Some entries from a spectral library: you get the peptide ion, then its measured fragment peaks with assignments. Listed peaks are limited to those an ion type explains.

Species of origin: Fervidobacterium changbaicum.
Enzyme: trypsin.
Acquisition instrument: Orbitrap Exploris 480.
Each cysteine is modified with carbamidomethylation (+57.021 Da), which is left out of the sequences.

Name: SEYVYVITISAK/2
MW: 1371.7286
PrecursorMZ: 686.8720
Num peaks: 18
129.102 25 y1-H2O+
136.075 100 Y immonium
187.143 7 int IT-CO
189.087 36 a2+
215.138 7 int IT
217.081 82 b2+
218.149 7 y2+
235.144 33 int YV-CO
263.139 27 int YV
305.181 23 y3+
380.146 46 b3+
418.266 14 y4+
519.309 23 y5+
632.395 26 y6+
731.463 24 y7+
894.526 67 y8+
993.597 19 y9+
1156.664 13 y10+
Conf.: 99%

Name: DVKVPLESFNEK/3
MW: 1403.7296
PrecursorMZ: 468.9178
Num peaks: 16
120.081 82 F immonium
129.102 75 y1-H2O+
130.087 13 y1-NH3+
147.113 20 y1+
187.108 100 a2+
215.103 11 b2+
258.145 7 y2-H2O+
343.201 9 b3+
390.198 15 y3+
442.266 49 b4+
537.264 8 y4+
539.319 20 b5+
624.299 23 y5+
652.403 9 b6+
735.331 15 y6-H2O+
753.342 21 y6+
Conf.: 99%

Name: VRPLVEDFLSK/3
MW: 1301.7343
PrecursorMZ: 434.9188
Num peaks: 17
120.081 82 b2-NH3++
129.102 41 y1-H2O+
130.086 12 y1-NH3+
147.113 27 y1+
234.144 48 y2+
239.150 20 b2-NH3+
256.176 12 b2+
347.228 21 y3+
392.146 13 int EDF
438.319 33 a4+
466.313 100 b4+
537.384 18 a5+
565.381 23 b5+
609.326 17 y5+
720.357 14 y6-H2O+
738.361 28 y6+
809.450 11 b7+
Conf.: 99%

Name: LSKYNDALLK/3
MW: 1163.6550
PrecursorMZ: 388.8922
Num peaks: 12
129.102 100 y1-H2O+
130.086 23 y1-NH3+
136.076 19 Y immonium
147.112 58 y1+
201.123 4 b2+
260.198 11 y2+
373.277 4 y3+
482.772 4 y8++
526.288 7 y9++
673.383 6 y6+
792.398 3 b7+
836.451 19 y7+
Conf.: 99%

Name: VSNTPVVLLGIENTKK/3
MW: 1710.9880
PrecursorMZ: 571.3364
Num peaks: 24
129.102 45 y1-H2O+
130.086 13 y1-NH3+
147.113 20 y1+
159.113 37 a2+
187.108 27 b2+
283.144 44 b3-H2O+
296.197 33 int PVV
313.150 9 int NTP
402.199 11 b4+
409.279 11 int PVVL
490.301 10 y4+
580.306 12 b6-H2O+
619.335 18 y5+
655.899 38 y12++
679.382 12 b7-H2O+
680.370 12 b7-NH3+
706.426 9 y13++
789.446 100 y7+
792.449 13 b8-H2O+
902.527 57 y8+
1015.612 51 y9+
1114.680 40 y10+
1213.731 12 y11+
1310.809 25 y12+
Conf.: 99%

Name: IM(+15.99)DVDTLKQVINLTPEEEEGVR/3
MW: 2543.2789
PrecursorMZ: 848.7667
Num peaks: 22
175.117 7 y1+
199.109 4 int TP
200.139 4 int QV-CO
228.135 7 int QV
261.126 15 b2+
331.207 5 y3+
376.153 10 b3+
443.216 3 y4-NH3+
472.719 19 y8++
589.294 4 y5+
590.257 3 b5+
718.332 9 y6+
804.376 6 b7+
944.429 100 y8+
1045.480 29 y9+
1060.538 4 b9+
1141.544 6 y10-NH3+
1142.579 5 y20++
1158.563 6 y10+
1272.593 19 y11+
1385.682 5 y12+
1386.705 8 b12+
Conf.: 99%